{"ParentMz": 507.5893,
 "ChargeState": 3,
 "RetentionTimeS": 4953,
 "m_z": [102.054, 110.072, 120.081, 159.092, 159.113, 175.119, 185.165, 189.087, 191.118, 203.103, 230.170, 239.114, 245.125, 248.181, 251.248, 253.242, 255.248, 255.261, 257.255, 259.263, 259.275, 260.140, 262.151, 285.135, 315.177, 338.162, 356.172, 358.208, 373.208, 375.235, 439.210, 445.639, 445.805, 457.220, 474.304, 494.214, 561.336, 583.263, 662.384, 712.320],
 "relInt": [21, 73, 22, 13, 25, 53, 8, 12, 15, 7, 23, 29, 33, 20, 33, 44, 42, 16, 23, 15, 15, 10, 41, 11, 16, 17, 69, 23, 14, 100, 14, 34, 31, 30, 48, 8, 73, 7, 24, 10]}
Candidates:
1. AFHTWSETSVLSR	very strong, 99%
Modified residues: none
Elemental formula: C68H101N19O21
Calculated monoisotopic mass: 1519.7419 Da
Matched intensity: 65%
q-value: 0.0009
Species: Cyprinodon variegatus
Identified fragments: 175.119 is y1; 262.151 is y2; 375.235 is y3; 474.304 is y4; 561.336 is y5; 662.384 is y6; 356.172 is b3; 457.220 is b4; 245.125 is y2-NH3; 358.208 is y3-NH3; 338.162 is b3-H2O; 439.210 is b4-H2O; 712.320 is b6-H2O; 191.118 is a2; 189.087 is internal TS; 239.114 is internal HT; 285.135 is internal FH; 102.054 is imm(E); 110.072 is imm(H); 120.081 is imm(F); 159.092 is imm(W)

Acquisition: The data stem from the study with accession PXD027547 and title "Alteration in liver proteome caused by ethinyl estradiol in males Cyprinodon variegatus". The sample analysed here came from Cyprinodon variegatus. Sample details: run type: fraction series; material: liver; sex: male; TMT mix: 5 ethinyl estradiol 100 ng/L pools and 5 solvent control (DMSO) pools; time: 7 days exposure. Proteins were proteolysed with trypsin. Instrument of acquisition: LTQ Orbitrap Elite.